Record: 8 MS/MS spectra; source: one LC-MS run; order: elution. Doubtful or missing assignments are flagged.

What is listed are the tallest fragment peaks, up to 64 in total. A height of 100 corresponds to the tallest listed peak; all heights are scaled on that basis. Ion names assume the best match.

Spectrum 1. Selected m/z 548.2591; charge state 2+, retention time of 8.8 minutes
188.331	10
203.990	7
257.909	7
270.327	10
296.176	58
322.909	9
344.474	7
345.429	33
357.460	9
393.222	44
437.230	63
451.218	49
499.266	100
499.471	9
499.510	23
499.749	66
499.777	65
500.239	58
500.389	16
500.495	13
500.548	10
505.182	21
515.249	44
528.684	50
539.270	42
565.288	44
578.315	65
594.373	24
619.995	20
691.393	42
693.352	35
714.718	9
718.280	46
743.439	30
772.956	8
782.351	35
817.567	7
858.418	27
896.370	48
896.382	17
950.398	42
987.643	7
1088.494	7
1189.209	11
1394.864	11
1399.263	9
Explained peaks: 896.37 (y8); 515.25 (b5); 499.27 (parent-H3PO4^2+)
Candidate: AKDEAAS(ph)PVK
Est. probability: 60%
Other candidates: other (40%)

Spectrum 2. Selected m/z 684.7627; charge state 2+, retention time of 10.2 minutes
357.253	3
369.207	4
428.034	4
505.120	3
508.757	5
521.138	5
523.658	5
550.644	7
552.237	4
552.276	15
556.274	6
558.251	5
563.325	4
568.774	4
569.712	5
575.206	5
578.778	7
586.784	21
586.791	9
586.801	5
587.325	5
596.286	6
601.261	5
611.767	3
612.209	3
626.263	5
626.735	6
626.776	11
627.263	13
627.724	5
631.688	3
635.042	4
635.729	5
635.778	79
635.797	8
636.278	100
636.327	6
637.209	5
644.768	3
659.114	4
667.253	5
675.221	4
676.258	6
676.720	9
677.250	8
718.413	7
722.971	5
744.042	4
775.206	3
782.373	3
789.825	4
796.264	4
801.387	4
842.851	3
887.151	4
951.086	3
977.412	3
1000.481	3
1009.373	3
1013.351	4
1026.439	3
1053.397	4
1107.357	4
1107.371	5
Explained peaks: 718.41 (y6); 601.26 (y10^2+); 508.76 (y9-H3PO4^2+); 552.28 (y10-H3PO4^2+); 796.26 (b7-H3PO4); 635.78 (parent-H3PO4^2+); 676.26 (parent-NH3^2+); 636.28 (parent-H3PO4^2+ iso1)
Candidate: S(ph)SNS(ph)DRSTNLK
Est. probability: 65%
Other candidates: S(ph)SNSDRS(ph)TNLK (10%); S(ph)S(ph)NSDRSTNLK (10%); other (15%)
The fragments leave the site open.

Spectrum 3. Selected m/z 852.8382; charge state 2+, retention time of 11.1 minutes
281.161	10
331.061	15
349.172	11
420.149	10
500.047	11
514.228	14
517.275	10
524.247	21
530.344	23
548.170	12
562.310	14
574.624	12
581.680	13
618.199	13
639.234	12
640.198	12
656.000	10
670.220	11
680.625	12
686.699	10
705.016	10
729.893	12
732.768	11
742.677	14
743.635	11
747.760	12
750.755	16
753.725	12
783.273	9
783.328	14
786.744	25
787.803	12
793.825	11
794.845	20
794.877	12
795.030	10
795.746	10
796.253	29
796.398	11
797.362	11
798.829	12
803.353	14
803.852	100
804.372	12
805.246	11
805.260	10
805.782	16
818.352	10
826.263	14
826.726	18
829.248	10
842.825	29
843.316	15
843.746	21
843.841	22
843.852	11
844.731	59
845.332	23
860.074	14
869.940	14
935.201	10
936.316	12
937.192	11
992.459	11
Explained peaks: 517.28 (y5); 524.25 (b5); 803.85 (parent-H3PO4^2+); 843.84 (parent-H2O^2+)
Candidate: HEVSASTQS(ph)T(ph)PASSR
Est. probability: 15%
Other candidates: HEVSAS(ph)TQST(ph)PASSR (10%); HEVSAS(ph)TQS(ph)TPASSR (10%); HEVSAST(ph)QST(ph)PASSR (5%); other (60%)
The fragments leave the site open.

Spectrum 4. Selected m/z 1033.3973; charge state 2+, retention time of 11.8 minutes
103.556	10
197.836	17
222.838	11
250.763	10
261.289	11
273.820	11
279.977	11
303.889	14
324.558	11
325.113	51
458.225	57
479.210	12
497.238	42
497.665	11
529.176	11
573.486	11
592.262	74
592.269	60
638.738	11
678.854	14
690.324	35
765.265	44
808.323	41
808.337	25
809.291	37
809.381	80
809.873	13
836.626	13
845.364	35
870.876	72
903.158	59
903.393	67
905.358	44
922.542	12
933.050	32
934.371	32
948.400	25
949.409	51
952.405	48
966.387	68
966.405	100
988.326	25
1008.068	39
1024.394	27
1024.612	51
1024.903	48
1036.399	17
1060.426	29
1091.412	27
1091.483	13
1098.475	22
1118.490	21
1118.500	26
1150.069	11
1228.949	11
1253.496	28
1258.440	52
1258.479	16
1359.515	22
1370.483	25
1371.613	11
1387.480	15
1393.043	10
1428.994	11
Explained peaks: 592.26 (y5); 808.34 (y7); 458.23 (b4); 1258.44 (b12); 1387.48 (b13); 497.24 (b5-H2O); 845.36 (b9-H3PO4); 1370.48 (b13-NH3); 1024.39 (parent-H2O^2+); 1024.90 (parent-H2O^2+ iso1)
Candidate: EIQSGSS(ph)SSDAEESSEDNK
Est. probability: 20%
Other candidates: EIQSGSSS(ph)SDAEESSEDNK (20%); EIQSGSSSS(ph)DAEESSEDNK (20%); EIQS(ph)GSSSSDAEESSEDNK (10%); other (30%)
The fragments leave the site open.

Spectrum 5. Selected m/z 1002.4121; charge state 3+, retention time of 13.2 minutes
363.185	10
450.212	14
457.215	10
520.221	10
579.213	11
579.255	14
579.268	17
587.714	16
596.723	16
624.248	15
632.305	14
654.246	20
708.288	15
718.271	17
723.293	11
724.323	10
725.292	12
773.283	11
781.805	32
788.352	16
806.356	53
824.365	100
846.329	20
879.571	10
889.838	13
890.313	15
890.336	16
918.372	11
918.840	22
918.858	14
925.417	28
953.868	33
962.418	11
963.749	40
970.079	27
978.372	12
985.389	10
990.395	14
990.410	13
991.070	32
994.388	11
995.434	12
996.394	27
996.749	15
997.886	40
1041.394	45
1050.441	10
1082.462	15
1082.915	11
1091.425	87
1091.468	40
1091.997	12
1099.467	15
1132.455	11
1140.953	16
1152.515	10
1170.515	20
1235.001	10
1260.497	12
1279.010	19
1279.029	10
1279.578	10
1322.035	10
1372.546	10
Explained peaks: 363.19 (y3); 450.21 (y4); 579.27 (y5); 890.31 (y8); 596.72 (y11^2+); 781.81 (y14^2+); 846.33 (y15^2+); 889.84 (y16^2+); 953.87 (y18^2+); 1091.43 (y21^2+); 1140.95 (y22^2+); 1235.00 (y24^2+); 1322.04 (y26^2+); 1372.55 (y27^2+); 624.25 (b7); 725.29 (b8); 824.37 (b9); 925.42 (b10); 1099.47 (b12); 1170.52 (b13); 587.71 (y11-H2O^2+); 773.28 (y14-NH3^2+); 1082.92 (y21-NH3^2+); 1132.46 (y22-NH3^2+); 806.36 (b9-H2O); 1152.52 (b13-H2O); 996.39 (parent-H2O^3+); 890.34 (y16^2+ iso1)
Candidate: SSSTSSSTVTSSAGSEQQNQSSS(ph)GSESTDK
Est. probability: 70%
Other candidates: SSSTSSSTVTSSAGSEQQNQSSSGS(ph)ESTDK (10%); SSSTSSSTVTSSAGSEQQNQSS(ph)SGSESTDK (10%)
The fragments leave the site open.

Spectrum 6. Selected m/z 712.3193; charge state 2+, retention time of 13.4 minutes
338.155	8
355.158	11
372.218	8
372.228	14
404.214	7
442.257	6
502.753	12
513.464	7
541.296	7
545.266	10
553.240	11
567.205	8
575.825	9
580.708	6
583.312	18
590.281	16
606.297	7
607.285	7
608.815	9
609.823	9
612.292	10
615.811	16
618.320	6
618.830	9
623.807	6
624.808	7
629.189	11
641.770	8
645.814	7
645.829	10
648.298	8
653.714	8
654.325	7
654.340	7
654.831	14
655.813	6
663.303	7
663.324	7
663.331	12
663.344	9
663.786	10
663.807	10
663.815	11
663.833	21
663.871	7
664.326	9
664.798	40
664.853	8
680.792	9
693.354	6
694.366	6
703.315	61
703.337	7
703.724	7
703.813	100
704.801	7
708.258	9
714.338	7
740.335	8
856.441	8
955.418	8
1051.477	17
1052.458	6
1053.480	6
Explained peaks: 372.23 (y3); 553.24 (y4); 1051.48 (y8); 590.28 (y9^2+); 583.31 (b5); 856.44 (y7-H3PO4); 541.30 (y9-H3PO4^2+); 355.16 (b3-H2O); 693.35 (b6-H2O); 663.33 (parent-H3PO4^2+); 703.32 (parent-H2O^2+); 703.81 (parent-NH3^2+)
Candidate: EDKPIQC(cam)T(ph)PQK
Est. probability: 99%

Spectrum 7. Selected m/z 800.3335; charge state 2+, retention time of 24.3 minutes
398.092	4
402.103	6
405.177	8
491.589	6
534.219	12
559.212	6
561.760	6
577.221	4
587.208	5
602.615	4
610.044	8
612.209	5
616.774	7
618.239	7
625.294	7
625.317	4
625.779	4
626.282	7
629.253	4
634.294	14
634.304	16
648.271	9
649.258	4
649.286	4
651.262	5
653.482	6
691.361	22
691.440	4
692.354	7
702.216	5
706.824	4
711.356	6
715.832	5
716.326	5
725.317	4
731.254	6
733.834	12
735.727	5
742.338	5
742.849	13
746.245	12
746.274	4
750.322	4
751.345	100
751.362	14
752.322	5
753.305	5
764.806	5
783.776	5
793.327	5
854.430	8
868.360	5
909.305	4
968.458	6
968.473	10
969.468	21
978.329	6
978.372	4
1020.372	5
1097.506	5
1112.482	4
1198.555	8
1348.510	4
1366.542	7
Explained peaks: 691.36 (y6); 854.43 (y7); 968.47 (y8); 1097.51 (y9); 1198.56 (y10); 764.81 (y12^2+); 402.10 (b3); 746.25 (b6); 909.31 (b7); 1348.51 (y11-NH3); 634.29 (y11-H3PO4^2+); 715.83 (y12-H3PO4^2+); 405.18 (b4-H3PO4); 534.22 (b5-H3PO4); 648.27 (b6-H3PO4); 978.33 (b8-H2O); 751.35 (parent-H3PO4^2+); 398.09 (int. S(ph)TE)
Candidate: AYS(ph)TENYSLESQK
Est. probability: 95%

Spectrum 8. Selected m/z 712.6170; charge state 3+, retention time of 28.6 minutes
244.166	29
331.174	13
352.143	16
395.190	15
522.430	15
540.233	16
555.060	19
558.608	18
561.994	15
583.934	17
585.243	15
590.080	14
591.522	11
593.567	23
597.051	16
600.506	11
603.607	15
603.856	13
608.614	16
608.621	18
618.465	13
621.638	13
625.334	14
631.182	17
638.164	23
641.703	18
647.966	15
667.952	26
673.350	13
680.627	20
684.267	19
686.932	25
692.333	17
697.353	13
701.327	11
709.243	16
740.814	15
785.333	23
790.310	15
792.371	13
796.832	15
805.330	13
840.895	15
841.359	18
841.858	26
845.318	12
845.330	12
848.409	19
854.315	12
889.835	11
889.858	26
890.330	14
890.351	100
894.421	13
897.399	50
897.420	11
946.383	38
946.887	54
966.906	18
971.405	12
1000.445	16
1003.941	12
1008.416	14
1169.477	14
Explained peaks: 244.17 (y2); 673.35 (y6); 1169.48 (y10); 585.24 (y10^2+); 854.32 (y14^2+); 889.84 (y15^2+); 593.57 (y15^3+); 946.38 (y16^2+); 1000.45 (y9-H3PO4); 684.27 (y12-H3PO4^2+); 740.81 (y13-H3PO4^2+); 805.33 (y14-H3PO4^2+); 845.32 (y14-H2O^2+); 897.40 (y16-H3PO4^2+); 540.23 (b5-H2O); 890.33 (y15^2+ iso1); 946.89 (y16^2+ iso1)
Candidate: DELAELS(ph)EAES(ph)EGDEKPK
Est. probability: 99%

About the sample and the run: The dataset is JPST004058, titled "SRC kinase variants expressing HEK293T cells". Sample organism: Homo sapiens. Recorded for this sample: strain: HEK293T; material: cell lysate; extract: TiO2 phosphopeptide enrichment; genotype: GFP only (control). The digesting enzyme was trypsin.